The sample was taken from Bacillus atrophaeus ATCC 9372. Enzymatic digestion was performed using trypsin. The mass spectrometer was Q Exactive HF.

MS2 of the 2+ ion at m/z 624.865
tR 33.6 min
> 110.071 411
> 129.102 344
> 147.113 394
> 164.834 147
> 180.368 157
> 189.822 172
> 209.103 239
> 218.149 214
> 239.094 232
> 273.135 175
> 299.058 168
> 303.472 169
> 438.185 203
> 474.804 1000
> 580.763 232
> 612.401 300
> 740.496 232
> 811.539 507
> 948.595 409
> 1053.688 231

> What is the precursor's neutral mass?
1247.715 Da, which is the difference m/z − 1.00728 multiplied by 2.

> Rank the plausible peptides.
NWHAKPILAAK (0.99)

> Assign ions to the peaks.
  110.071 immonium H
  129.102 y1-18
  147.113 y1
  209.103 internal HA
  218.149 y2
  273.135 a2
  438.185 b3
  474.804 y9^2
  612.401 y6
  740.496 y7
  811.539 y8
  948.595 y9

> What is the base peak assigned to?
It is y9^2 at m/z 474.804: the last 9 residues (HAKPILAAK), charge 2+.

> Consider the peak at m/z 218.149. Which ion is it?
The peak at m/z 218.149 comes from y2, that is, the last 2 residues (AK), charge 1+.

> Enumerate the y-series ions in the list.
y1, y2, y6, y7, y8 and y9.